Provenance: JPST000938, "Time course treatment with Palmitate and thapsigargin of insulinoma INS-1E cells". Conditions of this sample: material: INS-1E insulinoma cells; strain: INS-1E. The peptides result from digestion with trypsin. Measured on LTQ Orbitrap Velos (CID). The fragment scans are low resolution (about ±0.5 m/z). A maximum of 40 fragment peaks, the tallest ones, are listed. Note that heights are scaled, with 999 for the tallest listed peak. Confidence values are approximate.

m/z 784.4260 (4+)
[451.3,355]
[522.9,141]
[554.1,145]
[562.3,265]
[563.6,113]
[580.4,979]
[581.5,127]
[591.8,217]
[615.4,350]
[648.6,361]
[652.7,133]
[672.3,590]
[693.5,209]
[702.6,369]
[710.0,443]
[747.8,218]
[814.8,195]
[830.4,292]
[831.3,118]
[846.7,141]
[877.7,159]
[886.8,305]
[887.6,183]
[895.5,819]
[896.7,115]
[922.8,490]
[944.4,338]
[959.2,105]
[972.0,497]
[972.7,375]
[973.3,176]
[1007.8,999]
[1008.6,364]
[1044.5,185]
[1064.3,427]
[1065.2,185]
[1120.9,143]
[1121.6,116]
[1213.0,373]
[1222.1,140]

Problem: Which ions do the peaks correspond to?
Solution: 451.3 is y1 +K[iTRAQ8plex], 580.4 is y2 +E, 693.5 is y3 +L, 895.5 is y5 +DS, 1008.6 is y6 +L, 1121.6 is y7 +I, 1044.5 is b6, 522.9 is b6²⁺, 652.7 is b8²⁺ +PY, 702.6 is b9²⁺ +V, 830.4 is b11²⁺ +QQ, 886.8 is b12²⁺ +I, 922.8 is b13²⁺ +A, 972.0 is b14²⁺ +V, 1007.8 is b15²⁺ +A, 1064.3 is b16²⁺ +I, 1120.9 is b17²⁺ +L, 1222.1 is b19²⁺ +DS, 672.3 is a3, 562.3 is y2-H2O or b7-H2O²⁺, 581.5 is y2 iso1, 896.7 is y5 iso1

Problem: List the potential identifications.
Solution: [iTRAQ8plex]-EHEQTDPYVQQIAVAILDSLEK[iTRAQ8plex], 99%